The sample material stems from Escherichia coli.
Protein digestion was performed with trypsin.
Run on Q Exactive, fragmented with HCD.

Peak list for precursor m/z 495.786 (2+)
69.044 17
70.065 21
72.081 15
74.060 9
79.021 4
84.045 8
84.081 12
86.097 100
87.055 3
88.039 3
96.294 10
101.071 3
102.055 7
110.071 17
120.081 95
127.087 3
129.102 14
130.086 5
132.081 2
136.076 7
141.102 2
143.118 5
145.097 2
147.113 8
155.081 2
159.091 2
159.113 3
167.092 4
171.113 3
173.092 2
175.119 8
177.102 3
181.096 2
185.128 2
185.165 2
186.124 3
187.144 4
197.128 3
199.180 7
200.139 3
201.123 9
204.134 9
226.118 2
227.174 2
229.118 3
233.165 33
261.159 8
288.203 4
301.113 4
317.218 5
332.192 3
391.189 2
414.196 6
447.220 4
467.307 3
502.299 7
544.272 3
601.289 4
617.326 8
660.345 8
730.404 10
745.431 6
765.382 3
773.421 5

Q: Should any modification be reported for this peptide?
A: No, there is none to report.

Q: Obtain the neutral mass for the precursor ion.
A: 989.557 Da; that is (m/z − 1.00728) times 2.

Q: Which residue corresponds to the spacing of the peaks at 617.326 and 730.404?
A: The residue mass of leucine or isoleucine (L/I) is 113.084, which matches the gap of 113.078.

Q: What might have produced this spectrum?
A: FLLDANLGK
Probability: 0.99

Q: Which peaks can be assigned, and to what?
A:
m/z 147.11: y1
m/z 204.13: y2
m/z 317.22: y3
m/z 502.30: y5
m/z 617.33: y6
m/z 730.40: y7
m/z 261.16: b2
m/z 129.10: y1-H2O
m/z 130.09: y1-NH3
m/z 186.12: y2-H2O
m/z 233.17: a2
m/z 143.12: internal LG-CO
m/z 171.11: internal LG
m/z 199.18: internal LL-CO
m/z 201.12: internal LD-CO
m/z 227.17: internal LL
m/z 229.12: internal LD
m/z 301.11: internal DAN
m/z 414.20: internal LDAN
m/z 84.08: imm(K-NH3)
m/z 86.10: imm(L/I)
m/z 87.06: imm(N)
m/z 88.04: imm(D)
m/z 120.08: imm(F)

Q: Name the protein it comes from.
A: Pyruvate kinase II (pykA, P21599), residues 94 to 102.

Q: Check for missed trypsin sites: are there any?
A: Zero missed sites.

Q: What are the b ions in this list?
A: b2.